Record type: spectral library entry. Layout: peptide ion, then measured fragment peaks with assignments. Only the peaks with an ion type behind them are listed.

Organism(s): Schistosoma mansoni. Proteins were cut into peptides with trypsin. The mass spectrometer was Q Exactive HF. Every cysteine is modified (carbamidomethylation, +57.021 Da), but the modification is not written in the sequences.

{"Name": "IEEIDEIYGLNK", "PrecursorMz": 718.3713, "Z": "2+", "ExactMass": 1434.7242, "peakList": [[129.102, 100, "y1-H2O"], [130.086, 23, "y1-NH3"], [136.075, 24, "imm(Y)"], [147.112, 35, "y1"], [215.138, 76, "a2"], [243.134, 98, "b2"], [261.155, 21, "y2"], [372.176, 35, "b3"], [431.261, 37, "y4"], [594.323, 68, "y5"], [951.474, 50, "y8"], [1064.558, 22, "y9"], [1193.607, 25, "y10"], [1322.650, 19, "y11"]]}
Estimated confidence: 0.99